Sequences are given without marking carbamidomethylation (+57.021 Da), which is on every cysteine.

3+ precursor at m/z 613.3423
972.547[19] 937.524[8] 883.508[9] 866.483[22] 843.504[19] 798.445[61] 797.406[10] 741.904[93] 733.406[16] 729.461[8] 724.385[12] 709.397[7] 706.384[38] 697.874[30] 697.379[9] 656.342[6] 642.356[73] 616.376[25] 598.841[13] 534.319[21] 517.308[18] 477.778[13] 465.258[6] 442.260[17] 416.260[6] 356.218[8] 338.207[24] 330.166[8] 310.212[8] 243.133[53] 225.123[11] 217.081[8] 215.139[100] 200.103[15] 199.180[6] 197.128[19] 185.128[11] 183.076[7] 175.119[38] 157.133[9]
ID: EIIAQSELAPILNRDR
Posterior probability: 99%
PTMs: none
Theoretical neutral mass: 1837.0058 Da
Intensity explained: 71%
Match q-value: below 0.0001
Source protein: Protein HflK (SPO1329, Q5LTT3)
Protein positions: 206-221
Neutral mass: 1837.005 Da
Order taken from the database: E1-I2, Q5-S6, P10-D15
Fragment annotation: {"int(IA-CO)": 157.133, "y1": 175.119, "int(IA)": 185.128, "int(AQ)": 200.103, "a2": 215.139, "int(SE)": 217.081, "b2-H2O": 225.123, "b2": 243.133, "int(SEL)": 330.166, "b3-H2O": 338.207, "b3": 356.218, "y7²⁺": 442.260, "y8²⁺": 477.778, "y9²⁺": 534.319, "y10²⁺": 598.841, "y5-NH3": 656.342, "y12-H2O²⁺": 697.379, "y12-NH3²⁺": 697.874, "y12²⁺": 706.384, "int(PILNRD)": 709.397, "y13²⁺": 741.904, "y14²⁺": 798.445, "y7-NH3": 866.483, "y7": 883.508, "y8-NH3": 937.524}

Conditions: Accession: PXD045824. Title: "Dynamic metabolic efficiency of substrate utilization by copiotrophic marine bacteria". Species in the dataset: Alteromonas macleodii and Ruegeria pomeroyi DSS-3. Sample conditions: strain: DSS-3; material: cells; medium: acetate. Cleavage enzyme: trypsin. For these measurements the instrument was Orbitrap Fusion.